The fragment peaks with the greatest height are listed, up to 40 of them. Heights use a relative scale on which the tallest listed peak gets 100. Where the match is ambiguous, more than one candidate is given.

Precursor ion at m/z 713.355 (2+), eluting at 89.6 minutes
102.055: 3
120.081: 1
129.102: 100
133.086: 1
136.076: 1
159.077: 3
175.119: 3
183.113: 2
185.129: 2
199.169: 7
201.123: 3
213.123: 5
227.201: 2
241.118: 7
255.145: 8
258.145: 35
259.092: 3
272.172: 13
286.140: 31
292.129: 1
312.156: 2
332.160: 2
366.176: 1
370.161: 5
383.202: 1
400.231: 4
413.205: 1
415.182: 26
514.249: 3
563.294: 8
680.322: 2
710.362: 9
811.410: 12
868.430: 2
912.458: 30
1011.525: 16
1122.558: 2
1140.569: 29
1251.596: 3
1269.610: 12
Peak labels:
175.119 → y1
272.172 → y2
400.231 → y3
563.294 → y4
710.362 → y5
811.410 → y6
912.458 → y7
1011.525 → y8
1140.569 → y9
1269.610 → y10
286.140 → b2
415.182 → b3
514.249 → b4
1251.596 → b10
255.145 → y2-NH3
383.202 → y3-NH3
1122.558 → y9-H2O
129.102 → a1
258.145 → a2
183.113 → VT-H2O internal
201.123 → VT internal
259.092 → EE internal
292.129 → YQ internal
102.055 → imm. E
120.081 → imm. F
136.076 → imm. Y
Candidate sequences:
  [Carbamidomethyl]-VEEVTTFYQPR, probability 0.75
  VE[Carbamidomethyl]EVTTFYQPR, probability 0.05
The site of the modification is ambiguous.

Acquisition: The sample under study is from Canis lupus familiaris. Conditions of this sample: material: serum; extract: SCX elution 100 mM NH4HCO3. Enzyme used for proteolysis: trypsin. Data were collected on Q Exactive.